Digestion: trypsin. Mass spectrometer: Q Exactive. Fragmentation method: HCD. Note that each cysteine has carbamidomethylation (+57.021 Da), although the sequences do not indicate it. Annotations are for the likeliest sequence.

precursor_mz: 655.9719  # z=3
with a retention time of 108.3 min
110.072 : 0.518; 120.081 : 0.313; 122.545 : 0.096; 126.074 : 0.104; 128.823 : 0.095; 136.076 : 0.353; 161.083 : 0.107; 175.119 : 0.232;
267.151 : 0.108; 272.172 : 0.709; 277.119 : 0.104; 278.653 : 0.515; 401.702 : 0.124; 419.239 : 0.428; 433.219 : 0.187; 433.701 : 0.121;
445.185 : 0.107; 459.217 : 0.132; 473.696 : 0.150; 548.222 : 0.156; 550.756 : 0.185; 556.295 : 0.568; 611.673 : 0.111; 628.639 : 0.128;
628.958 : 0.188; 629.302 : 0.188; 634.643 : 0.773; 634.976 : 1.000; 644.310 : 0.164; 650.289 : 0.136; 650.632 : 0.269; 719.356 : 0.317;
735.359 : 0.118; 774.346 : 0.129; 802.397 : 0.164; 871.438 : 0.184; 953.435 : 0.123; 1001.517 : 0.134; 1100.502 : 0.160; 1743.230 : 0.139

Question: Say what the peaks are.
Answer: imm H (110.072), imm F (120.081), imm Y (136.076), y1 (175.119), y2 (272.172), b2 (277.119), y4++ (278.653), y6-CH4SO++ (401.702), y3 (419.239), b3 (433.219), y6++ (433.701), b10++ (550.756), y4 (556.295), b5 (644.310), prec-NH3+++ (650.289), y5 (719.356), b13++ (774.346), y6-CH4SO (802.397), b8 (871.438), b10 (1100.502)

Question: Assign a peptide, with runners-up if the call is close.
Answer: FERPNLGGNDM[Oxidation]YHFPR, 0.99

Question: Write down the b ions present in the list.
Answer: b2, b3, b5, b8, b10 and b13.